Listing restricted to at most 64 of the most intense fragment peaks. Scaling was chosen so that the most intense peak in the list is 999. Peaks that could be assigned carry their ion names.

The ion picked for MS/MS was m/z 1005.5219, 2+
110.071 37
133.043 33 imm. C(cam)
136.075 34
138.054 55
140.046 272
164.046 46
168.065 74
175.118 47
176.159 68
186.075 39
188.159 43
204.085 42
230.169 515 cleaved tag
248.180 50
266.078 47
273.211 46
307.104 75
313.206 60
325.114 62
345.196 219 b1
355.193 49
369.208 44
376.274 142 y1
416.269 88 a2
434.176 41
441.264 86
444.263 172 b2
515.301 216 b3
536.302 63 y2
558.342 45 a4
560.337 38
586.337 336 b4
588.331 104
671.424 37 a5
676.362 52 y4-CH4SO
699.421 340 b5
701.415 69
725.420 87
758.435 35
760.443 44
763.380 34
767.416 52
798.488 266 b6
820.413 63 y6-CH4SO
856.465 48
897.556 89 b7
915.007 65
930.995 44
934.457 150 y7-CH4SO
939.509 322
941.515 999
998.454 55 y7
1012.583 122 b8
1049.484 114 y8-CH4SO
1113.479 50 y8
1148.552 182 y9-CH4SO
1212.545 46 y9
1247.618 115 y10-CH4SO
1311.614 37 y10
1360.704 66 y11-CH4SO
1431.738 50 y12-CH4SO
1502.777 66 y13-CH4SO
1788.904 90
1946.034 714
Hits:
  (+229.16)-DVAALVVDNGSGM(+15.99)C(+57.02)K(+229.16) [very strong]
PTMs: a TMT 6/10/11-plex tag on the N-terminus, oxidation on M13, carbamidomethylation on C14 and a TMT 6/10/11-plex tag on K15
Formula: C78[13C]8H146N20[15N]2O28S2
Calculated mass: 2009.0327 Da
Share of listed intensity explained: 48%
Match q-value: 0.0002
Observed mass: 2009.029 Da
Order not shown by the fragments: N9-M13

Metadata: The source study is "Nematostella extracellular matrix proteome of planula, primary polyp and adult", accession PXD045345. Sampled organism(s): Nematostella vectensis. Recorded for this sample: material: decellularized mesoglea (extracellular matrix). Cleavage enzyme: trypsin. Instrument | Q Exactive.